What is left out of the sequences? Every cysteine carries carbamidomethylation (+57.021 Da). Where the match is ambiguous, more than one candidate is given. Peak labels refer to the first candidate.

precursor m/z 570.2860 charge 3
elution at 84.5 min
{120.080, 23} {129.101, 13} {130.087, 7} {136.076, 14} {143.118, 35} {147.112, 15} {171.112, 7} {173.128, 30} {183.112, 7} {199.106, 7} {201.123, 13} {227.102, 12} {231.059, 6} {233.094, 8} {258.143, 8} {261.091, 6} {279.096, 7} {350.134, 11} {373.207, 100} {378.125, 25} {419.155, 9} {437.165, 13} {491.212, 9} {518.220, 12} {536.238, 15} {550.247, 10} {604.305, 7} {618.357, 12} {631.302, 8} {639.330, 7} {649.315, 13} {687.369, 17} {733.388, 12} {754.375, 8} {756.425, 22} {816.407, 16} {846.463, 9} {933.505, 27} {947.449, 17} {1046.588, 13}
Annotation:
| m/z | ion |
|---|---|
| 147.11 | y1 +K |
| 373.21 | y3 +PE |
| 687.37 | y6 +NSI |
| 816.41 | y7 +E |
| 947.45 | y8 +M |
| 201.12 | b2 +IS |
| 550.25 | b5 +AYD |
| 649.32 | b6 +V |
| 129.10 | y1-H2O |
| 130.09 | y1-NH3 |
| 258.14 | y2-H2O |
| 183.11 | b2-H2O |
| 631.30 | b6-H2O |
| 173.13 | a2 |
| 199.11 | internal-PE-CO |
| 227.10 | internal-PE |
| 233.09 | internal-ME-CO |
| 261.09 | internal-ME |
| 279.10 | internal-YD |
| 350.13 | internal-AYD |
| 437.17 | internal-SAYD |
| 136.08 | immonium Y |
Top hit: ISAYDVIMENSIPEK, probability 0.99
Formula: C75H121N17O26S
Monoisotopic mass: 1707.8389 Da
Precursor error: -1.6 ppm
Cleavages seen: 8 of 14
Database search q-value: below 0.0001
Protein match: Phosphoribosylaminoimidazole-succinocarboxamide synthase (ADE1, P27616)
Location: 39-53

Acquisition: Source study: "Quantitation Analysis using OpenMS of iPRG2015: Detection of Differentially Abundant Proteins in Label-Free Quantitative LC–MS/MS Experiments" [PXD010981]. The material is from Saccharomyces cerevisiae. Experimental condition: strain: S288c (ATCC 204508); material: tryptic digest of whole cells with spiked-in protein digests; spike-in mixture: sample 1. The proteins had been digested by trypsin. Fragmentation was carried out by HCD, with Q Exactive as the instrument.